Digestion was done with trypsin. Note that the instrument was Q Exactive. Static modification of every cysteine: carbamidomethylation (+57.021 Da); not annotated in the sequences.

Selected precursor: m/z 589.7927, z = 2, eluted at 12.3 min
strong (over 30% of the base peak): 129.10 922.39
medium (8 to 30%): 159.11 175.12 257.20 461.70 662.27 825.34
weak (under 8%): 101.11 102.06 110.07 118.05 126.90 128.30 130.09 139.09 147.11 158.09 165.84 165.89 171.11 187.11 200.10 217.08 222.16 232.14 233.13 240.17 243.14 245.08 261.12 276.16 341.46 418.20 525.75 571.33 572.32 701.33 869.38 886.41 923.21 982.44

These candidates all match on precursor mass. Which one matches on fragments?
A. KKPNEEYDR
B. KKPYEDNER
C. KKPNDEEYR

Option: B; peptide: KKPYEDNER. Matched b and y ions stand at 6 for A, 8 for B and 6 for C.

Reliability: 0.99
Peak annotations: 175.12 = y1 | 418.20 = y3 | 662.27 = y5 | 825.34 = y6 | 922.39 = y7 | 461.70 = y7²⁺ | 525.75 = y8²⁺ | 257.20 = b2 | 158.09 = y1-NH3 | 240.17 = b2-NH3 | 101.11 = a1 | 217.08 = internal ED-CO | 233.13 = internal PY-CO | 245.08 = internal ED | 261.12 = internal PY | 102.06 = imm(E)